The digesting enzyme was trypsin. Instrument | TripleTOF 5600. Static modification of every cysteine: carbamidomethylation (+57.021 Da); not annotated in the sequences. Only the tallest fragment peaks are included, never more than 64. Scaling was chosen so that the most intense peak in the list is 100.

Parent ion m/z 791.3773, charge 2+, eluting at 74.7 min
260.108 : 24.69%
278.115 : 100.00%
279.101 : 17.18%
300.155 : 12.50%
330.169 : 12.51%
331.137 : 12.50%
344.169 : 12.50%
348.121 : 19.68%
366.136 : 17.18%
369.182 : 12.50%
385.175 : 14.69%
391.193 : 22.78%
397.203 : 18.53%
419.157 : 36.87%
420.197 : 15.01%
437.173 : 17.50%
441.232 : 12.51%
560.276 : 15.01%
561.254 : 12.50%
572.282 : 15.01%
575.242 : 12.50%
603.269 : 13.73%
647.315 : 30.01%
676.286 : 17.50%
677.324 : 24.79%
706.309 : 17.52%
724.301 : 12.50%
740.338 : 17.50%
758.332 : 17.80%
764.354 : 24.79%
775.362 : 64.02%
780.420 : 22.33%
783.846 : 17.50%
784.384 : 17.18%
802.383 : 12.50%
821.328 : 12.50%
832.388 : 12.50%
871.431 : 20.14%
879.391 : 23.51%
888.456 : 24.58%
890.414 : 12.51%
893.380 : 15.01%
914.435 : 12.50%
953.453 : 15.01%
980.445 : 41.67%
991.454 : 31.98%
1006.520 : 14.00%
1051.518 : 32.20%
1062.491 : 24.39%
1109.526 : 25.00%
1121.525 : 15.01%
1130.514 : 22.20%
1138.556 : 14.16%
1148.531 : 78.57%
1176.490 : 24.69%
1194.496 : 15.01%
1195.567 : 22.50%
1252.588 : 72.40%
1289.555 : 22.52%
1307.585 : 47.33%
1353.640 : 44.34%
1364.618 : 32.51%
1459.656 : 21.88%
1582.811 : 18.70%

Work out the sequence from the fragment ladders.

For precursor m/z 791.3773 and charge 2+: neutral mass 1580.740 Da.

For the y series, read from the C-terminus and start from water plus a proton (19.018):
y(n) 397.203: +378.185 = an open gap
y(n) 560.276: +163.073 = Y
y(n) 647.315: +87.039 = S
y(n) 775.362: +128.047 = Q
y(n) 888.456: +113.094 = L/I
y(n) 1051.518: +163.062 = Y
y(n) 1138.556: +87.038 = S
y(n) 1195.567: +57.011 = G
y(n) 1252.588: +57.021 = G
y(n) 1353.640: +101.052 = T
What is left from the last y ion to MH+: 228.11 = maybe D + L/I, or E + V, or M + P; order not shown

The steps fix {228.11}TGGSYLQSY{378.185}, where a mass stands for residues that they leave open. L is written for L/I.

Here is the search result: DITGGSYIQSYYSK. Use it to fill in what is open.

228.11: DI, 228.111 by calculation
378.185: YSK, 378.190 by calculation
The whole peptide comes to 1580.736 Da, against 1580.740 measured.

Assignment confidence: confident
Peak labels: 1252.588 [y11]; 775.362 [y6]; 1353.640 [y12]; 1051.518 [y8]; 647.315 [y5]; 677.324 [y12++]; 888.456 [y7]; 1195.567 [y10]; 871.431 [y7-NH3]; 397.203 [y3]; 758.332 [y6-NH3]; 676.286 [b7-H2O]; 560.276 [y4]; 1121.525 [y9-NH3]; 1138.556 [y9]; 330.169 [b3]; 369.182 [b4-H2O]; 561.254 [y9-NH3++]